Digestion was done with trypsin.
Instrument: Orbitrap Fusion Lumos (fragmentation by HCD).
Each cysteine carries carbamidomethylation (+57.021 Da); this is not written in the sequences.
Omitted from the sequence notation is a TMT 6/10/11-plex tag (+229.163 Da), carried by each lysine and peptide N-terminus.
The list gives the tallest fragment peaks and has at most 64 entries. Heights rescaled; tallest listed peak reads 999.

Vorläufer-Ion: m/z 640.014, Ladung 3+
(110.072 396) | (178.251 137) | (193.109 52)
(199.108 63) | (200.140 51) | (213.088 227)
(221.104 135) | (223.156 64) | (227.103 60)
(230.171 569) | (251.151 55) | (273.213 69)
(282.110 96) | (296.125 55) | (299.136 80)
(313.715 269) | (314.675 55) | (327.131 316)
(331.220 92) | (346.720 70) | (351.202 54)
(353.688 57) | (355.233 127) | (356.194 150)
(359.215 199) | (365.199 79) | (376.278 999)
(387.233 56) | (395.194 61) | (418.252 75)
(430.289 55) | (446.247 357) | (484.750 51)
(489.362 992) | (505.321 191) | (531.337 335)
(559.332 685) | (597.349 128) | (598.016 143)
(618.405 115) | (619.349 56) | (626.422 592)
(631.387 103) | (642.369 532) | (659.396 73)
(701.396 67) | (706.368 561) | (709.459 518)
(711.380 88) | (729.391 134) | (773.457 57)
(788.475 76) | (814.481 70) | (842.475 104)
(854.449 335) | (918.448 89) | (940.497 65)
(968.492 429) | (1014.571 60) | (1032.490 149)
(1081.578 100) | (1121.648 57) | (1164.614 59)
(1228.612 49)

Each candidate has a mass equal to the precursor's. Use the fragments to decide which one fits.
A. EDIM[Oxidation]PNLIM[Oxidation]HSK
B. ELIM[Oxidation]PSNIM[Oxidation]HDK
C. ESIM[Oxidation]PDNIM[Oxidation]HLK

Final answer: C, ESIM[Oxidation]PDNIM[Oxidation]HLK.

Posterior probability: 99%
Peak assignments: 110.072 imm. H, 213.088 int PD, 223.156 int HL-28, 230.171 tag ion, 251.151 int HL, 313.715 y3^2, 327.131 int PDN, 331.220 a1, 355.233 y4-64^2, 359.215 b1, 376.278 y1, 387.233 y4^2, 418.252 a2, 446.247 b2, 489.362 y2, 531.337 a3, 559.332 b3, 626.422 y3, 642.369 b4-64, 706.368 b4, 709.459 y4-64, 773.457 y4, 854.449 b6-64, 918.448 b6, 968.492 b7-64, 1032.490 b7, 1081.578 b8-64, 1228.612 b9-64